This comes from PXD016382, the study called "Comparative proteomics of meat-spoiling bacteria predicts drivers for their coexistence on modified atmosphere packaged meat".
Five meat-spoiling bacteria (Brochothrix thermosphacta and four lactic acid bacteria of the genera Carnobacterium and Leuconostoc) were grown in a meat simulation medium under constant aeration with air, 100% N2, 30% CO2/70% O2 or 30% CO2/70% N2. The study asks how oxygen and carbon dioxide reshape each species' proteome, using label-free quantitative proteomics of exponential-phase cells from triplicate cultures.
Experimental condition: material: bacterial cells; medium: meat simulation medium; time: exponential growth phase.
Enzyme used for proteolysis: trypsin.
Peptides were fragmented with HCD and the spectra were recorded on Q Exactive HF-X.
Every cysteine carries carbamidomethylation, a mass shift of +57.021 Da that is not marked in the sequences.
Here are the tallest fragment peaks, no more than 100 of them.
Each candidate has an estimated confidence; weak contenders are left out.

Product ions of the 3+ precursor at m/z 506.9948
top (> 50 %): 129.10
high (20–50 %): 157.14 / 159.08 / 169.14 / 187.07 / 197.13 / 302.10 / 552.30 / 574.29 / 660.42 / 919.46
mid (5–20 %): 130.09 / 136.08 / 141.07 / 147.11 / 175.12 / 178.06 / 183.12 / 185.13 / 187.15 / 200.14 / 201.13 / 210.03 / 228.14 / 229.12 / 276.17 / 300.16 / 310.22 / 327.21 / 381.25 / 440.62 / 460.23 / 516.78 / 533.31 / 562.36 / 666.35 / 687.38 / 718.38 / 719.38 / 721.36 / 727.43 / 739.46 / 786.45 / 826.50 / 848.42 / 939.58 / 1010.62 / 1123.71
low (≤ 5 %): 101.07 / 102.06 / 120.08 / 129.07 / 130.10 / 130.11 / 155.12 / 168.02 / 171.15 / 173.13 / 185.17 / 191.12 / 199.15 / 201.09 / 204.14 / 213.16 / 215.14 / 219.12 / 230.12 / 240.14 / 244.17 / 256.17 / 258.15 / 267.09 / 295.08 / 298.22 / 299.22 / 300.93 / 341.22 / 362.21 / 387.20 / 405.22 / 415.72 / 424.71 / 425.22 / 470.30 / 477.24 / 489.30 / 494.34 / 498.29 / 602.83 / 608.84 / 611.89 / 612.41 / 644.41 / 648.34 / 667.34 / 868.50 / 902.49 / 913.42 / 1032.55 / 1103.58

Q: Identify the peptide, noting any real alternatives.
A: {"AKPVIAIVGRPNVGK": "firm"}

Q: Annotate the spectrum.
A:
- 147.11: y1
- 204.14: y2
- 727.43: y7
- 826.50: y8
- 939.58: y9
- 470.30: y9++
- 1010.62: y10
- 1123.71: y11
- 562.36: y11++
- 611.89: y12++
- 660.42: y13++
- 440.62: y13+++
- 200.14: b2
- 129.10: y1-H2O
- 130.09: y1-NH3
- 183.12: b2-NH3
- 494.34: b10-H2O++
- 130.11: y1-H2O M+1
Further peaks fit a co-eluting peptide: DADIAIAEADKETR (3+, m/z 506.59): y1 175.12, b2 187.07, y2 276.17, b3 302.10, y3 405.22, y4 533.31, y5 648.34, y6 719.38, y7 848.42, y8 919.46, y10 1103.58